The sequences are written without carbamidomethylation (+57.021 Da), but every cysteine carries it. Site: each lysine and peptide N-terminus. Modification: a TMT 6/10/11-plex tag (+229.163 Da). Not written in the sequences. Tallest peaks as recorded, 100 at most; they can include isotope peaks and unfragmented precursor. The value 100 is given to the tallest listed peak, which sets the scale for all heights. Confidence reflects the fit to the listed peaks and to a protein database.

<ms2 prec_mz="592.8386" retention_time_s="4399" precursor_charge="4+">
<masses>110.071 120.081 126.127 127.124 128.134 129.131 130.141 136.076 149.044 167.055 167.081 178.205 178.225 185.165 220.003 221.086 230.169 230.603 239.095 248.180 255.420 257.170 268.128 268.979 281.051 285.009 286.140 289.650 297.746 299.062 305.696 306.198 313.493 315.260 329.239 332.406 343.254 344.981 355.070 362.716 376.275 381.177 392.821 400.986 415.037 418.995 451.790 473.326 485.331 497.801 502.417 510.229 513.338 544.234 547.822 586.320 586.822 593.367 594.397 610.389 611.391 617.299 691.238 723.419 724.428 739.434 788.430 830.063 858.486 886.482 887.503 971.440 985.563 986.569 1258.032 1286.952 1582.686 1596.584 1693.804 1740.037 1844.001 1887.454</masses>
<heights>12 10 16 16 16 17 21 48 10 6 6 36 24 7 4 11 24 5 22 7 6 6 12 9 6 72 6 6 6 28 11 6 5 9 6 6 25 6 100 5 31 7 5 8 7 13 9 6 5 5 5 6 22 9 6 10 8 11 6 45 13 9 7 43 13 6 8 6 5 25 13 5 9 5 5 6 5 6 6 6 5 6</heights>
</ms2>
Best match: LPPGEYVLVPSTFEPHK
Posterior probability: 0.99
Next best: -
Modified residues: only the fixed ones
Formula: C107[13C]8H176N22[15N]2O29
Mass error: +0.4 ppm
Share of listed intensity explained: 46%
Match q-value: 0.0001
Observed mass: 2367.325 Da
Interpreted peaks: 136.076 [Imm-Y]; 610.389 [y3]; 723.419 [b5]; 376.275 [y1]; 886.482 [b6]; 343.254 [b1]; 230.169 [whole tag]; 513.338 [y2]; 130.141 [tag reporter]; 129.131 [tag reporter]; 128.134 [tag reporter]; 126.127 [tag reporter]; 127.124 [tag reporter]; 724.428 [b5 isotope]; 611.391 [y3 isotope]; 110.071 [Imm-H]; 268.128 [internal PST-H2O]; 305.696 [y3++]; 586.320 [y8++]; 120.081 [Imm-F]; 315.260 [a1]; 985.563 [b7]; 586.822 [y8++ isotope]; 381.177 [internal PPGE]; 739.434 [y4]; 286.140 [internal PST]; 306.198 [y3++ isotope]; 257.170 [y2++]; 986.569 [b7 isotope]; 858.486 [a6]

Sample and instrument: Sample from Mus musculus. Experimental condition: run type: fraction series; material: tibialis anterior muscle. The protease here was trypsin. Spectra were recorded on LTQ Orbitrap Elite using HCD fragmentation.